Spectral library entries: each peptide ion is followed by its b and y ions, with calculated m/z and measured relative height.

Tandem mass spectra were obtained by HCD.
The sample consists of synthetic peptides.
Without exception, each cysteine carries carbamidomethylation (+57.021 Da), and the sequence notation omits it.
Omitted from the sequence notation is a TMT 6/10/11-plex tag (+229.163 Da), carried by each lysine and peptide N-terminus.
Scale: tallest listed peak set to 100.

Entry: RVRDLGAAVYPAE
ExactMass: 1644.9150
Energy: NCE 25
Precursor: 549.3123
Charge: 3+
mzs: [148.060, 219.098, 316.150, 378.738, 479.214, 534.827, 584.362, 665.893, 749.938]
intensities: [14, 3, 41, 2, 4, 5, 31, 100, 19]
label: ["y1", "y2", "y3", "b4²⁺", "y4", "b8²⁺", "b9²⁺", "b10²⁺", "b12²⁺"]

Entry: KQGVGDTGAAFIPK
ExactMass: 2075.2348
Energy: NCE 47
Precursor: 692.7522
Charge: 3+
mzs: [237.168, 294.218, 358.247, 376.276, 386.758, 436.292, 464.803, 473.328, 522.316, 572.840, 586.413, 601.351, 636.869, 672.388, 715.487, 772.508, 871.577, 1043.625, 1201.694, 1272.731]
intensities: [6, 7, 11, 44, 18, 8, 6, 100, 68, 15, 4, 37, 14, 3, 5, 3, 1, 5, 1, 2]
label: ["y2²⁺", "b1²⁺", "b2²⁺", "y1", "b3²⁺", "b4²⁺", "b5²⁺", "y2", "b6²⁺", "b7²⁺", "y3", "b8²⁺", "b9²⁺", "b10²⁺", "b2", "b3", "b4", "b6", "b8", "b9"]

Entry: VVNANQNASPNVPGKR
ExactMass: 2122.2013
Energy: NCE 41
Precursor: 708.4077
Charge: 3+
mzs: [175.119, 329.239, 343.729, 393.263, 428.307, 498.811, 542.350, 577.846, 589.398, 613.387, 634.867, 686.451, 698.897, 727.430, 755.918, 785.519, 791.437, 848.458, 855.489, 897.992, 899.562, 969.531, 996.615, 1040.569, 1083.647, 1127.601, 1154.684, 1268.727, 1338.696, 1396.786, 1510.829, 1581.866]
intensities: [36, 100, 21, 6, 58, 28, 97, 5, 4, 58, 3, 64, 3, 48, 2, 7, 2, 3, 17, 2, 8, 12, 45, 7, 18, 6, 10, 7, 2, 2, 2, 1]
label: ["y1", "b1", "y4²⁺", "y5²⁺", "b2", "y7²⁺", "b3", "y9²⁺", "y3", "b4", "y10²⁺", "y4", "y11²⁺", "b5", "y12²⁺", "y5", "y13²⁺", "y14²⁺", "b6", "y15²⁺", "y6", "b7", "y7", "b8", "y8", "b9", "y9", "y10", "b11", "y11", "y12", "y13"]

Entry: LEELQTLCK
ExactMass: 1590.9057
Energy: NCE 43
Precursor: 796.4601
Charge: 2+
mzs: [343.254, 376.276, 472.297, 536.306, 601.339, 649.390, 714.424, 750.438, 842.482, 878.497, 943.530, 991.581]
intensities: [100, 90, 70, 44, 92, 18, 32, 20, 26, 7, 13, 5]
label: ["b1", "y1", "b2", "y2", "b3", "y3", "b4", "y4", "b5", "y5", "b6", "y6"]

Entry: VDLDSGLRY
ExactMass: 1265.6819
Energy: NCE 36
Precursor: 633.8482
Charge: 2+
mzs: [182.081, 329.239, 338.182, 444.266, 451.266, 508.288, 543.311, 557.350, 595.320, 672.377, 710.347, 759.409, 816.430, 823.431, 929.514, 938.458]
intensities: [6, 16, 3, 46, 2, 3, 20, 12, 100, 83, 5, 9, 37, 28, 13, 15]
label: ["y1", "b1", "y2", "b2", "y3", "y4", "b8²⁺", "b3", "y5", "b4", "y6", "b5", "b6", "y7", "b7", "y8"]

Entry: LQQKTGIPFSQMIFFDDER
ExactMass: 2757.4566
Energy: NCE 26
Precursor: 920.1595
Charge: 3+
mzs: [175.119, 304.162, 343.254, 419.188, 471.313, 478.818, 529.342, 534.215, 557.853, 599.371, 614.395, 662.921, 681.284, 736.456, 766.348, 779.971, 828.352, 844.001, 909.521, 941.436, 956.629, 966.063, 1039.597, 1057.677, 1072.477, 1080.553, 1114.698, 1144.583, 1170.645, 1200.535, 1208.612, 1227.782, 1228.158, 1287.567, 1292.680, 1434.636, 1531.689, 1701.794, 1802.842]
intensities: [17, 78, 11, 21, 6, 8, 9, 4, 56, 3, 100, 4, 6, 12, 7, 8, 15, 20, 18, 9, 2, 13, 5, 2, 7, 1, 6, 1, 4, 4, 4, 15, 10, 8, 3, 3, 29, 2, 1]
label: ["y1", "y2", "b1", "y3", "b2", "b4²⁺", "b5²⁺", "y4", "b6²⁺", "b3", "b7²⁺", "b8²⁺", "y5", "b9²⁺", "y12²⁺", "b10²⁺", "y6", "b11²⁺", "b12²⁺", "y7", "b4", "b13²⁺", "b14²⁺", "b5", "y8", "y16²⁺", "b6", "y17²⁺", "b16²⁺", "y9", "y18²⁺", "b7", "b17²⁺", "y10", "b18²⁺", "y11", "y12", "y14", "y15"]

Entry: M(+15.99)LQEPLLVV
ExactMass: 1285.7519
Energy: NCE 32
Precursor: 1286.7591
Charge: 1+
mzs: [377.206, 443.323, 490.290, 540.376, 618.348, 747.391, 844.444, 957.528, 1070.612, 1169.680]
intensities: [34, 5, 20, 15, 44, 100, 8, 37, 34, 24]
label: ["b1", "y4", "b2", "y5", "b3", "b4", "b5", "b6", "b7", "b8"]

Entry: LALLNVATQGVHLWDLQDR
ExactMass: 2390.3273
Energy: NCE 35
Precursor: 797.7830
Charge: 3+
mzs: [175.119, 343.254, 414.291, 418.204, 527.375, 531.289, 541.773, 619.817, 640.460, 646.315, 723.935, 754.502, 780.477, 819.423, 832.395, 853.571, 924.608, 931.030, 932.987, 945.479, 1025.656, 1082.538, 1109.115, 1181.606, 1210.736, 1238.628, 1309.804, 1366.686, 1467.734]
intensities: [36, 27, 17, 7, 49, 49, 25, 5, 39, 20, 24, 100, 6, 4, 65, 33, 32, 8, 5, 53, 23, 56, 5, 11, 17, 33, 20, 11, 12]
label: ["y1", "b1", "b2", "y3", "b3", "y4", "y8²⁺", "y10²⁺", "b4", "y5", "b12²⁺", "b5", "b13²⁺", "y14²⁺", "y6", "b6", "b7", "b15²⁺", "y16²⁺", "y7", "b8", "y8", "b18²⁺", "y9", "b10", "y10", "b11", "y11", "y12"]

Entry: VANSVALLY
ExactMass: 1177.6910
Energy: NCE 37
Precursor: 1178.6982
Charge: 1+
mzs: [295.165, 329.239, 400.276, 514.319, 601.351, 700.419, 771.456, 884.540, 997.624]
intensities: [2, 53, 36, 56, 100, 73, 89, 23, 3]
label: ["y2", "b1", "b2", "b3", "b4", "b5", "b6", "b7", "b8"]

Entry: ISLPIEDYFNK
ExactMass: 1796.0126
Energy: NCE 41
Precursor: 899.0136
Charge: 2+
mzs: [343.254, 376.276, 430.286, 490.319, 543.370, 637.387, 640.423, 753.507, 800.450, 882.550, 915.477, 997.577, 1044.520, 1157.604, 1160.640, 1254.657, 1367.741, 1454.773]
intensities: [48, 23, 100, 23, 39, 17, 5, 5, 23, 3, 8, 11, 6, 2, 2, 13, 1, 2]
label: ["b1", "y1", "b2", "y2", "b3", "y3", "b4", "b5", "y4", "b6", "y5", "b7", "y6", "y7", "b8", "y8", "y9", "y10"]

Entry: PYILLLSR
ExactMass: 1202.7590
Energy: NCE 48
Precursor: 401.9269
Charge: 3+
mzs: [175.119, 262.151, 375.235, 488.319, 490.286, 601.403, 603.370, 714.487]
intensities: [47, 16, 19, 30, 100, 14, 3, 2]
label: ["y1", "y2", "y3", "y4", "b2", "y5", "b3", "y6"]